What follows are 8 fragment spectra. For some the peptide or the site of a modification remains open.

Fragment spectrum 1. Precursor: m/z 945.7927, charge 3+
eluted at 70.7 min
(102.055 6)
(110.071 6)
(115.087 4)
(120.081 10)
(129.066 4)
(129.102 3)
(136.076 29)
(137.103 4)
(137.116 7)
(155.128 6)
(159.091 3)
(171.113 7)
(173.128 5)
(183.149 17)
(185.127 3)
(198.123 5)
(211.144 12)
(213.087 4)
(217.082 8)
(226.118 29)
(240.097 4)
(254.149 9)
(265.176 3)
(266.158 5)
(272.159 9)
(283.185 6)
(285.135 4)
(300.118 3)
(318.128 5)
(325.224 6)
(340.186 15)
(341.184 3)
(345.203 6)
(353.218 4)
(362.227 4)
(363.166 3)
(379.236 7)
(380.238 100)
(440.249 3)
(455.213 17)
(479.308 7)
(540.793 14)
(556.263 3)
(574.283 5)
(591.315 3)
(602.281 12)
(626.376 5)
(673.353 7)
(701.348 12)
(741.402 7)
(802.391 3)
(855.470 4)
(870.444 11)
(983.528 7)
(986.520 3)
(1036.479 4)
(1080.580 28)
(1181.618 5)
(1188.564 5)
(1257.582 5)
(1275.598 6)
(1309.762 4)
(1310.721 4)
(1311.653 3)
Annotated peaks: [(155.128, "y1 +K(+8.01)"), (283.185, "y2 +Q"), (380.238, "y3 +P"), (479.308, "y4 +V"), (626.376, "y5 +F"), (741.402, "y6 +D"), (870.444, "y7 +E"), (983.528, "y8 +L"), (1080.580, "y9 +P"), (540.793, "y9++"), (1181.618, "y10 +T"), (591.315, "y10++"), (171.113, "b2 +IG"), (272.159, "b3 +T"), (855.470, "b8"), (986.520, "b9 +M"), (1188.564, "b11 +SD"), (1275.598, "b12 +S"), (137.116, "y1-H2O"), (265.176, "y2-H2O"), (266.158, "y2-NH3"), (362.227, "y3-H2O"), (254.149, "b3-H2O"), (353.218, "b4-H2O"), (440.249, "b5-H2O"), (1257.582, "b12-H2O"), (183.149, "int. PL-CO"), (198.123, "int. PQ-CO"), (211.144, "int. PL"), (217.082, "int. SE"), (226.118, "int. PQ"), (285.135, "int. FH"), (300.118, "int. SET-H2O"), (318.128, "int. SET"), (340.186, "int. PLE"), (455.213, "int. PLED"), (602.281, "int. PLEDF"), (701.348, "int. PLEDFV"), (102.055, "Imm-E"), (110.071, "Imm-H"), (120.081, "Imm-F"), (136.076, "Imm-Y")]
Top candidate: IGTVSIFHMSDSYSETPLEDFVPQK(+8.01)
Assignment confidence: confident
Organism: Homo sapiens; Precursor neutral mass: 2834.356 Da

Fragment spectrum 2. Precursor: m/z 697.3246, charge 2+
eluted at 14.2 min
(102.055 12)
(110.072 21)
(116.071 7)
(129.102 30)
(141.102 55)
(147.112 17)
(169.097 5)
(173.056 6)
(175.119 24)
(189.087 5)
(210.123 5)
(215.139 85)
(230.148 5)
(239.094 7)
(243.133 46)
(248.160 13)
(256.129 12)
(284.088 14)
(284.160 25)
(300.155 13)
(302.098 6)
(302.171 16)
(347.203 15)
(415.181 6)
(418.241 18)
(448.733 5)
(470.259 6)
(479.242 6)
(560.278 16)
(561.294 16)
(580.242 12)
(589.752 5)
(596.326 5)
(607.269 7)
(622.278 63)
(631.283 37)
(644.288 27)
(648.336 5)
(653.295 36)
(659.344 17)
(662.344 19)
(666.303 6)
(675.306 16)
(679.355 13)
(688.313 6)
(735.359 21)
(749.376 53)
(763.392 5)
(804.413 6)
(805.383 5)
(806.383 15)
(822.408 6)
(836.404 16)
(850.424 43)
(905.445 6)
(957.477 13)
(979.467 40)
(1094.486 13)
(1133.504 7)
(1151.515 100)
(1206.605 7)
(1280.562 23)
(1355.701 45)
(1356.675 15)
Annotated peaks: [(175.119, "y1 +R"), (347.203, "y3 +AT"), (418.241, "y4 +A"), (561.294, "y5 +E(+14.02)"), (662.344, "y6 +T"), (749.376, "y7 +S"), (850.424, "y8 +T"), (979.467, "y9 +E"), (1094.486, "y10 +D"), (1151.515, "y11 +G"), (1280.562, "y12 +E"), (243.133, "b2 +IE"), (300.155, "b3 +G"), (415.181, "b4 +D"), (1133.504, "y11-H2O"), (215.139, "a2"), (688.313, "p-H2O++"), (173.056, "int. GD"), (189.087, "int. TS"), (284.088, "int. EGD-H2O"), (302.098, "int. EGD"), (102.055, "Imm-E")]
Top candidate: IEGDETSTE(+14.02)AATR
Assignment confidence: probable
Organism: Homo sapiens; Precursor neutral mass: 1392.635 Da

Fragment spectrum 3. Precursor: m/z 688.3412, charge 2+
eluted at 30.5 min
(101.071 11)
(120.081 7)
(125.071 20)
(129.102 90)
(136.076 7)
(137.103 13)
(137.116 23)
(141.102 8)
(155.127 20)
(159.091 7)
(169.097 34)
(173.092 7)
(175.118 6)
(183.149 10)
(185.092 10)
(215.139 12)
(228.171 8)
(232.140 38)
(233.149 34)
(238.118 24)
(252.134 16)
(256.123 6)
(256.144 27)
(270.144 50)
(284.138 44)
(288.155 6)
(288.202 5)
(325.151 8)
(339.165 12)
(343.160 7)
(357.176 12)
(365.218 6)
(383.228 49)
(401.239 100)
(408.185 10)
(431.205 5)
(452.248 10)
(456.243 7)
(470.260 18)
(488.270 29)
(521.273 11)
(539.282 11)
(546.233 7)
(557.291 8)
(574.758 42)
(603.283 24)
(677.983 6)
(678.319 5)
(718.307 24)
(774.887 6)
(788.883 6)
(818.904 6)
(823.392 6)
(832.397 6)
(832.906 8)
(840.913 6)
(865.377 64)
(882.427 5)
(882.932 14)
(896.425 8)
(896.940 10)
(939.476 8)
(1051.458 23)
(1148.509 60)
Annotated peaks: [(175.118, "y1 +R"), (232.140, "y2 +G"), (603.283, "y5 +QQN(+0.98)"), (718.307, "y6 +D"), (865.377, "y7 +F"), (1051.458, "y8 +W"), (1148.509, "y9 +P"), (574.758, "y9++"), (228.171, "b2 +KV"), (431.205, "int. PWF"), (546.233, "int. PWFD"), (101.071, "Imm-Q"), (120.081, "Imm-F"), (159.091, "Imm-W")]
Top candidate: KVPWFDQQN(+0.98)GR
Assignment confidence: confident
Organism: Homo sapiens; Precursor neutral mass: 1374.668 Da

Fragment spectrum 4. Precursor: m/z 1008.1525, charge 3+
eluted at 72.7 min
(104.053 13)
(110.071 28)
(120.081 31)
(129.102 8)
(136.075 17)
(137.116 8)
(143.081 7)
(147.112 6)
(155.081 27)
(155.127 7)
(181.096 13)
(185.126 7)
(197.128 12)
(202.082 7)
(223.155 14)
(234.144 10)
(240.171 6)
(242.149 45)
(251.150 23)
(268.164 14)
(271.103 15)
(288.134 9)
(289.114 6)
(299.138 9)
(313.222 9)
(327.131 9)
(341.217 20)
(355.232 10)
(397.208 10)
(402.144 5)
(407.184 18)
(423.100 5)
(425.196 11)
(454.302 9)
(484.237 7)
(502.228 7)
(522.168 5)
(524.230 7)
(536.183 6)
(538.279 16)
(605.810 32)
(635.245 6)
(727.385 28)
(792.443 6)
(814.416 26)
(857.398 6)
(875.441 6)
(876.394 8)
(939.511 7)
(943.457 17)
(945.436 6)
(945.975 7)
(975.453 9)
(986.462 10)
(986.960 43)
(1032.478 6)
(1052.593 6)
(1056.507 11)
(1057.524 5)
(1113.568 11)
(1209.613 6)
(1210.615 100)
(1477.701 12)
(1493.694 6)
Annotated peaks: [(155.127, "y1 +K(+8.01)"), (727.385, "y6"), (814.416, "y7 +S"), (943.457, "y8 +E"), (1113.568, "y10 +GI"), (1210.615, "y11 +P"), (605.810, "y11++"), (143.081, "b2 +AA"), (242.149, "b3 +V"), (341.217, "b4 +V"), (454.302, "b5 +L"), (876.394, "b8 +C(+57.02)M(+15.99)D"), (975.453, "b9 +V"), (1032.478, "b10 +G"), (137.116, "y1-H2O"), (313.222, "a4"), (155.081, "int. PG"), (202.082, "int. SN"), (268.164, "int. IPG"), (271.103, "int. SNS-H2O"), (289.114, "int. SNS"), (397.208, "int. PGIE"), (423.100, "int. C(+57.02)M(+15.99)D"), (484.237, "int. PGIES"), (502.228, "int. PFEQ"), (522.168, "int. C(+57.02)M(+15.99)DV"), (536.183, "int. LC(+57.02)M(+15.99)D"), (104.053, "Imm-M"), (120.081, "Imm-F")]
Top candidate: AAVVLC(+57.02)M(+15.99)DVGFTMSNSIPGIESPFEQAK(+8.01)
Assignment confidence: probable
Organism: Homo sapiens; Precursor neutral mass: 3021.436 Da

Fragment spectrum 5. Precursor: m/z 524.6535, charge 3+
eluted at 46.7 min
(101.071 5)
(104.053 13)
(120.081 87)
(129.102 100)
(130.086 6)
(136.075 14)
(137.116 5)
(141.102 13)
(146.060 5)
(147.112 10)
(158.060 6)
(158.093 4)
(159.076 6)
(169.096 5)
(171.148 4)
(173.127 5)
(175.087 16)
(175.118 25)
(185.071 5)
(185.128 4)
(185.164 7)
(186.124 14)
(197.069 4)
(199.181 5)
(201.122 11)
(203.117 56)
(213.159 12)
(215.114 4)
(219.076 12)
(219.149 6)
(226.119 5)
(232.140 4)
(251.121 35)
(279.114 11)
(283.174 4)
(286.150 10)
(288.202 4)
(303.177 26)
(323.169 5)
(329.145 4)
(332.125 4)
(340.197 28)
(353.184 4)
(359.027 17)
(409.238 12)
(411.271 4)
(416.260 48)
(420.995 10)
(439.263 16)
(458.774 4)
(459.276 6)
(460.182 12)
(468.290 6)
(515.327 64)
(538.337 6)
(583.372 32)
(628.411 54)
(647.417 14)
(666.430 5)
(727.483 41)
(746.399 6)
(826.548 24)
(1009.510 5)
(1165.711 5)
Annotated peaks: [(175.118, "y1 +R"), (232.140, "y2 +G"), (303.177, "y3 +A"), (416.260, "y4 +L"), (515.327, "y5 +V"), (628.411, "y6 +L"), (727.483, "y7 +V"), (826.548, "y8 +V"), (583.372, "y11++ +PGK(+57.02)"), (647.417, "y12++ +K"), (279.114, "b2 +FM"), (746.399, "b6"), (158.093, "y1-NH3"), (215.114, "y2-NH3"), (286.150, "y3-NH3"), (251.121, "a2"), (185.128, "int. LA"), (185.164, "int. VL-CO"), (213.159, "int. VL"), (283.174, "int. KPG"), (340.197, "int. PGK(+57.02)"), (439.263, "int. PGK(+57.02)V"), (468.290, "int. KPGK(+57.02)"), (104.053, "Imm-M"), (120.081, "Imm-F")]
Top candidate: FMKPGK(+57.02)VVLVLAGR
Assignment confidence: likely
Precursor neutral mass: 1570.939 Da

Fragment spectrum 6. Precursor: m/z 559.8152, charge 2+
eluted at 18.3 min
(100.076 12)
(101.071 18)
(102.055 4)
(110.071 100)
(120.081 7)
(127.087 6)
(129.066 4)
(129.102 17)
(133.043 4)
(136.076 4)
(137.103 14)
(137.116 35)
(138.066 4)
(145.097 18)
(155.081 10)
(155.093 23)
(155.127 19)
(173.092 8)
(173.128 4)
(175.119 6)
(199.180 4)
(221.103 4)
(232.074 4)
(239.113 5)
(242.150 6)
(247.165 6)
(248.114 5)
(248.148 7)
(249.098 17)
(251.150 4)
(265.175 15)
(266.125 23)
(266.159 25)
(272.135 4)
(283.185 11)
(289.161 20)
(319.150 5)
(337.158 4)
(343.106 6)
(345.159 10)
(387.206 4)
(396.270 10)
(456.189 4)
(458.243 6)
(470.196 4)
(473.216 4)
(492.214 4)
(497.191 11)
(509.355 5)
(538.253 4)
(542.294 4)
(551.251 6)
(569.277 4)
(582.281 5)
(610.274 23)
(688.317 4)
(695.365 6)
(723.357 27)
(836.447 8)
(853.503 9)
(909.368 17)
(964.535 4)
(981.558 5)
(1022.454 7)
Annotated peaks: [(155.127, "y1 +K(+8.01)"), (283.185, "y2 +Q"), (396.270, "y3 +L"), (509.355, "y4 +L"), (853.503, "y7 +AC(+57.02)L"), (981.558, "y8 +Q"), (266.125, "b2 +HQ"), (337.158, "b3 +A"), (497.191, "b4 +C(+57.02)"), (249.098, "b4++"), (610.274, "b5 +L"), (723.357, "b6 +L"), (836.447, "b7 +L"), (137.116, "y1-H2O"), (265.175, "y2-H2O"), (266.159, "y2-NH3"), (964.535, "y8-NH3"), (248.114, "b2-H2O"), (319.150, "b3-H2O"), (582.281, "a5"), (695.365, "a6"), (232.074, "int. AC(+57.02)"), (242.150, "int. LQ"), (345.159, "int. AC(+57.02)L"), (387.206, "int. C(+57.02)LL"), (458.243, "int. AC(+57.02)LL"), (473.216, "int. QAC(+57.02)L"), (101.071, "Imm-Q"), (110.071, "Imm-H"), (133.043, "Imm-C(cam)")]
Top candidate: HQAC(+57.02)LLLQK(+8.01)
Assignment confidence: confident
Organism: Homo sapiens; Precursor neutral mass: 1117.616 Da

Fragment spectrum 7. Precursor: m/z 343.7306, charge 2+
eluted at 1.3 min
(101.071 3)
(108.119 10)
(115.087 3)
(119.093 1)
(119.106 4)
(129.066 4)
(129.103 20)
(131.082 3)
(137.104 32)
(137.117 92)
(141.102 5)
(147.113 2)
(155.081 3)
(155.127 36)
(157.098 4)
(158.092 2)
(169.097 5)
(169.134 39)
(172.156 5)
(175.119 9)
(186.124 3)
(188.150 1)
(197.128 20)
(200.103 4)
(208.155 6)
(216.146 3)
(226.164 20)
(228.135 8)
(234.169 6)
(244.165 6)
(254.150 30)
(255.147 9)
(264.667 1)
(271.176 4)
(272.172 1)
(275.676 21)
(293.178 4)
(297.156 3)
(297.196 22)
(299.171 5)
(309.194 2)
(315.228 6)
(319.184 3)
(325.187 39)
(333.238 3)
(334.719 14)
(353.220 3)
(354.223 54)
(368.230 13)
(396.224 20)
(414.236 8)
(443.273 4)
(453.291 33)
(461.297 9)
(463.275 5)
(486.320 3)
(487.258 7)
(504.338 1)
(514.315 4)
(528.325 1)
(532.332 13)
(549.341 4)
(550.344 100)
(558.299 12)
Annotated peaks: [(155.127, "y1 +K(+8.01)"), (226.164, "y2 +A"), (354.223, "y4 +GA"), (453.291, "y5 +V"), (550.344, "y6 +P"), (275.676, "y6++"), (234.169, "b2 +K(+8.01)P"), (333.238, "b3 +V"), (461.297, "b5 +GA"), (532.332, "b6 +A"), (137.117, "y1-H2O"), (208.155, "y2-H2O"), (315.228, "b3-H2O"), (504.338, "a6"), (101.071, "int. GA-CO"), (129.066, "int. GA"), (129.103, "int. VG-CO"), (157.098, "int. VG"), (169.134, "int. PV-CO"), (197.128, "int. PV"), (200.103, "int. GAA"), (228.135, "int. VGA"), (254.150, "int. PVG"), (299.171, "int. VGAA"), (325.187, "int. PVGA"), (396.224, "int. PVGAA")]
Top candidate: K(+8.01)PVGAAK(+8.01)
Assignment confidence: confident
Organism: Homo sapiens; Precursor neutral mass: 685.447 Da

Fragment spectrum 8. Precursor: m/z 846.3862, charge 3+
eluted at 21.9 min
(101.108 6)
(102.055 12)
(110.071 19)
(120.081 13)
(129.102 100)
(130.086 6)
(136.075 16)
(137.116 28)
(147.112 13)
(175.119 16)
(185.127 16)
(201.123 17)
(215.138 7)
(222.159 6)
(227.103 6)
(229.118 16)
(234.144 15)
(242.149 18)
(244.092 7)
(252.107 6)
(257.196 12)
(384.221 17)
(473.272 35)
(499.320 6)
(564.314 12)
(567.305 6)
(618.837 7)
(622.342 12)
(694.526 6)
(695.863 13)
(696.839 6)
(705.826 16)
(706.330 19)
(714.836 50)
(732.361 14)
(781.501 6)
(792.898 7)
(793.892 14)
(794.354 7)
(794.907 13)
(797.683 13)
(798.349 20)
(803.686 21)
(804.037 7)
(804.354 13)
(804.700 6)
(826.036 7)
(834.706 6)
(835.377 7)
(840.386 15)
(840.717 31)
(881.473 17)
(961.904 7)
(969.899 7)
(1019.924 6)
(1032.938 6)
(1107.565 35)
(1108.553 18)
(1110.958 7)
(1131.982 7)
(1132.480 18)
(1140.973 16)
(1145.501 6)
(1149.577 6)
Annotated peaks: no assignments
Top candidate: none found
Precursor neutral mass: 2536.137 Da

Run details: The sample derives from Homo sapiens. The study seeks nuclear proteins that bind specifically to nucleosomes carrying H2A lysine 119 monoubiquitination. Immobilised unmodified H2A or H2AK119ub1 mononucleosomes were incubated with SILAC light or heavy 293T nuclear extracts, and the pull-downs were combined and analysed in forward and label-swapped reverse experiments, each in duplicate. Proteins were subjected to digestion with trypsin. Fragment spectra were generated by HCD and measured on Q Exactive.